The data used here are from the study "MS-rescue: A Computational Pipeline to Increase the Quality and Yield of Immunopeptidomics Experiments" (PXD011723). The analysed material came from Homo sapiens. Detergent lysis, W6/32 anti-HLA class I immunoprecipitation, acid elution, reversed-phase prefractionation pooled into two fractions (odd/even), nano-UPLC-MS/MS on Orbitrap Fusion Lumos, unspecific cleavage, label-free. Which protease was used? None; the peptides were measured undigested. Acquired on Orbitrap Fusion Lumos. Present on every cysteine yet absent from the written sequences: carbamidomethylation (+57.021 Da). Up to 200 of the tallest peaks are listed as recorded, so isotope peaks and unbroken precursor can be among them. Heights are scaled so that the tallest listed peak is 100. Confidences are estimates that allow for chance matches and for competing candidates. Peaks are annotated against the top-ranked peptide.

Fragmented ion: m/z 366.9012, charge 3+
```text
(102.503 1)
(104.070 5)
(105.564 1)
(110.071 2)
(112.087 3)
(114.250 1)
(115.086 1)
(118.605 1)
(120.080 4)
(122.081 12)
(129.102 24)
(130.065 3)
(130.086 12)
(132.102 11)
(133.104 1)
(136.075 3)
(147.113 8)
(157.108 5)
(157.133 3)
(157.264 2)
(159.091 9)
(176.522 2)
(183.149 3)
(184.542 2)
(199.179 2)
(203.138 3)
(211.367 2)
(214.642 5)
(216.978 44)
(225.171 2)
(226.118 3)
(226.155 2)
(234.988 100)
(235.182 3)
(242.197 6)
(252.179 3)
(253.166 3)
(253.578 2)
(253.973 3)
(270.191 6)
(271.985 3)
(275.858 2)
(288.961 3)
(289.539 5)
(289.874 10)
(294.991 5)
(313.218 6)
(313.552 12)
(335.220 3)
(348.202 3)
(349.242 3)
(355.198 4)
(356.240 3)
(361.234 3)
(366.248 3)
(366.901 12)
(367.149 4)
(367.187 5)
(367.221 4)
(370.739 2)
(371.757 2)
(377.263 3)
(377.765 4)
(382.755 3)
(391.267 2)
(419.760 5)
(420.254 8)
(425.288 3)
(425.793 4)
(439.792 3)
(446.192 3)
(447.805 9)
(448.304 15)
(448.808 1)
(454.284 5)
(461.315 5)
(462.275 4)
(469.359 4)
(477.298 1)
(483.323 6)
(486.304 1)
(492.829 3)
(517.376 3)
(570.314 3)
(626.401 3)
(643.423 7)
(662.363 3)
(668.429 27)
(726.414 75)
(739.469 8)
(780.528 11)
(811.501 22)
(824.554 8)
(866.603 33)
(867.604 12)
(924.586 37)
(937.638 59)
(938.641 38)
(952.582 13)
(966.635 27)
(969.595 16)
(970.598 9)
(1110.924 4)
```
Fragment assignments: 726.414 (b6); 924.586 (a8); 129.102 (y1-H2O); 952.582 (b8); 130.086 (y1-NH3); 366.901 (prec+++); 159.091 (imm W); 147.113 (y1); 420.254 (b7++); 643.423 (y6); 242.197 (a2); 270.191 (b2); 355.198 (b6-NH3++); 252.179 (b2-H2O); 570.314 (b5); 626.401 (y6-NH3); 112.087 (imm R-NH3); 253.166 (b2-NH3)
Proposed sequence: RIWGGRLIK (firm)
Formula: C51H87N17O10 | Cleavages seen: 6 of 8 | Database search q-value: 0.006 | Taxon: Homo sapiens | Observed mass: 1097.682 Da | Order taken from the database: R1-I2